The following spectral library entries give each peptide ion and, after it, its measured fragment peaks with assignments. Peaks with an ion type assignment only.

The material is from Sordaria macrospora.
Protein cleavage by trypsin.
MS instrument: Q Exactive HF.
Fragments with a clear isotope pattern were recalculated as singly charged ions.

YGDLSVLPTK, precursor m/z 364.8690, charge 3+
84.082 <102> imm(K-NH3), 86.097 <999> imm(L/I), 129.102 <162> y1-H2O, 130.086 <93> y1-NH3, 136.076 <443> imm(Y),
147.113 <254> y1, 171.113 <144> PT-CO internal, 173.110 <124> y3++, 183.114 <25> LS-H2O internal, 183.149 <37> LP-CO internal,
187.108 <18> SV internal, 199.108 <153> PT internal, 201.124 <105> LS internal, 211.144 <46> LP internal, 221.092 <44> b2,
229.652 <35> y4++, 230.150 <75> y2-H2O, 248.161 <313> y2, 327.203 <57> y3-H2O, 336.119 <384> b3,
345.214 <858> y3, 458.298 <175> y4, 518.225 <46> b5-H2O, 536.234 <30> b5, 557.365 <30> y5
Match confidence: secure, 99%

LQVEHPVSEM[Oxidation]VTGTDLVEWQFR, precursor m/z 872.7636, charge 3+
201.123 <64> VT internal, 225.124 <64> b2-NH3, 229.118 <47> VE internal, 242.150 <288> b2, 284.161 <60> PVS internal,
322.187 <176> y2, 364.117 <94> SEM[Oxidation] internal, 366.178 <47> VEH internal, 450.247 <193> y3, 560.238 <51> PVSEM[Oxidation] internal,
607.320 <200> b5, 636.326 <589> y4, 765.369 <999> y5, 803.444 <237> b7, 864.437 <815> y6,
977.521 <481> y7, 1019.515 <354> b9, 1092.547 <400> y8, 1102.552 <53> b10-CH4SO, 1148.535 <99> b10-H2O,
1166.552 <682> b10, 1193.595 <132> y9, 1232.603 <74> y10-H2O, 1250.616 <719> y10, 1265.619 <243> b11,
1302.663 <48> b12-CH4SO, 1333.655 <119> y11-H2O, 1334.641 <91> y11-NH3, 1348.647 <52> b12-H2O, 1351.662 <496> y11,
1366.671 <127> b12, 1621.747 <89> b15-H2O, 1639.757 <92> b15
Match confidence: secure, 99%

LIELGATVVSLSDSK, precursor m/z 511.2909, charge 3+
129.103 <153> y1-H2O, 130.087 <54> y1-NH3, 147.113 <96> y1, 159.113 <31> VS-CO internal, 171.113 <34> LG internal,
173.129 <228> TV-CO internal, 187.108 <42> VS internal, 199.181 <418> a2, 201.124 <135> TV internal, 212.103 <74> GAT-H2O internal,
215.139 <108> IE-CO internal, 216.135 <67> y2-H2O, 225.124 <37> IE-H2O internal, 227.176 <185> b2, 230.114 <26> GAT internal,
234.145 <460> y2, 243.133 <84> IE internal, 290.099 <30> SDS internal, 300.155 <35> ELG internal, 343.199 <39> LGAT internal,
349.171 <134> y3, 356.218 <177> b3, 371.193 <37> ELGA internal, 403.184 <27> SLSD internal, 413.240 <41> IELG internal,
418.195 <48> y4-H2O, 436.207 <413> y4, 469.305 <34> b4, 526.323 <34> b5, 531.275 <27> y5-H2O,
549.290 <282> y5, 597.364 <47> b6, 618.311 <74> y6-H2O, 636.321 <999> y6, 680.399 <225> b7-H2O,
698.411 <62> b7, 717.376 <49> y7-H2O, 735.389 <539> y7, 779.466 <44> b8-H2O, 834.462 <81> y8
Match confidence: secure, 99%